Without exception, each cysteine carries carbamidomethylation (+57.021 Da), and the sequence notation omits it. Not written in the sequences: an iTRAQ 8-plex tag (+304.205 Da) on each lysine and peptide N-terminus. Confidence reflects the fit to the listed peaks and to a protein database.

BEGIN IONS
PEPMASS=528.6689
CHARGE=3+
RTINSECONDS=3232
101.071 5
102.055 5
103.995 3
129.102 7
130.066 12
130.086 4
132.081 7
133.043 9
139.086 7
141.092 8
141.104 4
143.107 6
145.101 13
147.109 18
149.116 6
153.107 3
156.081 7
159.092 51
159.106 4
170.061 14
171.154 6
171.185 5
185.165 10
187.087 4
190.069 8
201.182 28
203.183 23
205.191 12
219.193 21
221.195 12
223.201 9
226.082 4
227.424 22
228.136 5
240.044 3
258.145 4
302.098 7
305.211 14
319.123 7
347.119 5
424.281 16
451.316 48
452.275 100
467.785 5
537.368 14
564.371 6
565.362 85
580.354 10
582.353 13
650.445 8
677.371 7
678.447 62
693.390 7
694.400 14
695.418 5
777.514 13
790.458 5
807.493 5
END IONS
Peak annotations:
ion	m/z
y1	451.316
y2	580.354
y3	694.400
b1	452.275
b2	565.362
b3	678.447
b4	777.514
y3-NH3	677.371
y4-NH3	790.458
a1	424.281
a2	537.368
a3	650.445
immonium E	102.055
cleaved tag	305.211
Putative peptide: FILVLNEK - near certain
Monoisotopic mass: 1582.9908 Da; Matched intensity: 49%; Bond coverage: 7 of 7; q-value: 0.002; Source protein: DNA repair protein XRCC4 (XRCC4, A0A8C2RUC8); Residues: 180-187; Organism: Capra hircus; Measured neutral mass: 1582.985 Da; Order not fixed by the main ion series: none

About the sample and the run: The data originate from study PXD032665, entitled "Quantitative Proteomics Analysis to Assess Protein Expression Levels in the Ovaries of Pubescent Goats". Sample: Capra hircus. Recorded for this sample: strain: Anhui white goat; material: ovary; itraq mix: prepubertal and pubertal ovaries. Proteolysis: trypsin. The instrument was Q Exactive HF.